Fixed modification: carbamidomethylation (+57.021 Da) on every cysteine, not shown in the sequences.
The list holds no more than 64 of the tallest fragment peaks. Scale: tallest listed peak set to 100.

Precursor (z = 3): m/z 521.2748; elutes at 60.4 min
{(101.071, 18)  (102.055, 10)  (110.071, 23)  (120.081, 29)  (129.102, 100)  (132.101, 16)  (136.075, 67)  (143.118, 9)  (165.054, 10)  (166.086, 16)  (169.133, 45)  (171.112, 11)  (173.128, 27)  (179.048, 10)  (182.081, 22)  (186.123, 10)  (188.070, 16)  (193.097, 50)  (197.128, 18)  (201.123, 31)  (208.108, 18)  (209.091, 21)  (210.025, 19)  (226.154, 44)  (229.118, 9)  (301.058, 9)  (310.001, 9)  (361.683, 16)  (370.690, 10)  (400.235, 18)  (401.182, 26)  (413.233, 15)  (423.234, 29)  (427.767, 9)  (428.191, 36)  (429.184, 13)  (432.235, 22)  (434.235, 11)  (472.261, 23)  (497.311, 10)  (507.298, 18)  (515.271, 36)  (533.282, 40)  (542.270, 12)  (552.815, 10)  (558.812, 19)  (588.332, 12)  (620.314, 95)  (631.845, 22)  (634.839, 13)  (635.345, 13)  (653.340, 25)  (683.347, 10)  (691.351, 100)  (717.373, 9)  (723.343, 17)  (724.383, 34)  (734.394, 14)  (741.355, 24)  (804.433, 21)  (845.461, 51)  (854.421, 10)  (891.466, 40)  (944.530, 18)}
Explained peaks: 432.235: y3 +ARW; 533.282: y4 +T; 620.314: y5 +S; 691.351: y6 +A; 804.433: y7 +I; 891.466: y8 +S; 558.812: y10^2+ +PK; 717.373: y13^2+ +PGY; 515.271: b10^2+; 208.108: b2-H2O; 209.091: b2-NH3; 428.191: b4-H2O; 653.340: b6-H2O; 741.355: b7-NH3; 370.690: b7-H2O^2+; 101.071: a1; 136.075: imm Y
Best match: QPGYPKSIASTARW
Posterior probability: 0.99
Mass error: -1.5 ppm; Share of listed intensity explained: 38%; Cleavages seen: 8 of 13; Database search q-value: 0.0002; Protein match: Superkiller complex protein 3 (SKIC3, Q6PGP7); Protein's organism: Homo sapiens

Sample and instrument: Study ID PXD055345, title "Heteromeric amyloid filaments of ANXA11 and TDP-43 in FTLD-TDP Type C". The sample originates from Homo sapiens. Recorded for this sample: material: prefrontal cortex, sarkosyl-insoluble filament extract; clinical group: FTLD-TDP type C; extract: sarkosyl-insoluble, chymotrypsin digest; fraction: 1. The digestion used chymotrypsin. Instrument: Q Exactive Plus, HCD.